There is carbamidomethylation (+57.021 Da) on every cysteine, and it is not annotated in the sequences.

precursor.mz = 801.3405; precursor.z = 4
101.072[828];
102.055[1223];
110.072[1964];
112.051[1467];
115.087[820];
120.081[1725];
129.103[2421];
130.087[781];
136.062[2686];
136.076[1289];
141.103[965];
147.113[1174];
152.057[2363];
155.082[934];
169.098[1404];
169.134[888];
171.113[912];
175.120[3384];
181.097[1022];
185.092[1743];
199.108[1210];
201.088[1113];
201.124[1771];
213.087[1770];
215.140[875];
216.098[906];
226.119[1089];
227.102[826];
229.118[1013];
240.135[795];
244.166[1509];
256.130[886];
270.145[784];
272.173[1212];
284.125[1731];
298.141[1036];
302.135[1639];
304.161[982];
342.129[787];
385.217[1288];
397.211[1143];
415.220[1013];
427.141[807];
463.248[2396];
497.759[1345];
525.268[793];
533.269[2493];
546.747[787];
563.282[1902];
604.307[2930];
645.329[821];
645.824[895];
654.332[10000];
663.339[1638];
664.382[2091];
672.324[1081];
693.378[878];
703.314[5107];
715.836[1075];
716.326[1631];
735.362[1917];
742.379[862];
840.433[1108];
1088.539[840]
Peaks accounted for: 175.120 y1 +R, 533.269 y5, 604.307 y6 +A, 840.433 y8 +HV, 672.324 y13++, 715.836 y14++ +S, 229.118 b2 +VE, 385.217 b3 +R, 664.382 b6-H3PO4, 201.124 a2, 256.130 APS internal, 284.125 PGE internal, 342.129 EPD internal, 102.055 immonium E, 110.072 immonium H, 120.081 immonium F, 136.076 immonium Y
Interpretation: VERPVT[Phospho]PES[Phospho]EPDEFSGPGEYHVAPSSSR
Confidence: 80%
Competing matches: VERPVT[Phospho]PESEPDEFS[Phospho]GPGEYHVAPSSSR (prob. 5%); something else (prob. 15%)
Too few site-determining ions to place the modification firmly.
Protein match: C2HC5 finger protein (NCU04855, Q7S389); Residues: 464-491; Protein's organism: Neurospora crassa; Observed mass: 3201.333 Da

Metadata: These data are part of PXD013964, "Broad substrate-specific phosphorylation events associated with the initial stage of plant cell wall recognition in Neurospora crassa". Taxonomy: Neurospora crassa. The sample: strain: FGSC 2489; genotype: wild type; medium: Vogel's salts, pre-grown on 2% sucrose; treatment: D-xylose; dose: 2 mM; time: 2 minute; extract: IMAC phosphopeptide enrichment. The peptides result from digestion with trypsin. Source instrument: Q Exactive.